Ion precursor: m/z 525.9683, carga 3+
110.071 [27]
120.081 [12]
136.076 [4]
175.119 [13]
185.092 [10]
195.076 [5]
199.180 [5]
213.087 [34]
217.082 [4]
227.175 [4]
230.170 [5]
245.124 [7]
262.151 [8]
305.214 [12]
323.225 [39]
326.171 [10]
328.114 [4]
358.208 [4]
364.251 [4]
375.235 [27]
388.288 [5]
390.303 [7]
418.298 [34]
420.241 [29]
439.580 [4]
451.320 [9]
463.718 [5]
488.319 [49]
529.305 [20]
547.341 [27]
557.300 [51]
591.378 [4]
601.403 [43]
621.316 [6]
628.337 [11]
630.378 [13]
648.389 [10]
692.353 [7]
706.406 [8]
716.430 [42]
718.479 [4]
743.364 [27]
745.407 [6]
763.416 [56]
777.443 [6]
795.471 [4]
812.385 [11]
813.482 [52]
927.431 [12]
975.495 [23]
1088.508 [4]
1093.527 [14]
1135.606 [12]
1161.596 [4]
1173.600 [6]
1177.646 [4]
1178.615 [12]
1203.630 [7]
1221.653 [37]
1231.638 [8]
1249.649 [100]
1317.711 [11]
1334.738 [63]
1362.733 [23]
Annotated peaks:
| m/z | ion |
|---|---|
| 175.119 | y1 +R |
| 262.151 | y2 +S |
| 375.235 | y3 +I |
| 488.319 | y4 +I |
| 601.403 | y5 +I |
| 716.430 | y6 +D |
| 813.482 | y7 +P |
| 418.298 | b1 +[TMTpro]-L |
| 547.341 | b2 +E |
| 648.389 | b3 +T |
| 763.416 | b4 +D |
| 975.495 | b6 +PD |
| 245.124 | y2-NH3 |
| 358.208 | y3-NH3 |
| 795.471 | y7-H2O |
| 630.378 | b3-H2O |
| 745.407 | b4-H2O |
| 390.303 | a1 |
| 326.171 | internal PDI |
| 328.114 | internal DPD |
| 305.214 | tag ion |
Peptide call: [TMTpro]-LETDPDIIISR
Posterior probability: 0.99
Mods: a TMTpro tag on the N-terminus; Elemental formula: C63[13C]7H119N15[15N]2O23; Precursor error: -0.6 ppm; Intensity explained: 40%; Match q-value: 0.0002; Measured neutral mass: 1574.883 Da

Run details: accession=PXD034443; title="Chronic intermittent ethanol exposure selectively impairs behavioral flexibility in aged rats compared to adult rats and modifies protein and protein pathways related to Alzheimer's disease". Sample: Rattus norvegicus. The sample: material: hippocampus; time: young adult (8 weeks old at start); tmt mix: ethanol gavage and water gavage rats; fraction: 16. The peptides result from digestion with trypsin. What were the spectra measured on? Q Exactive HF.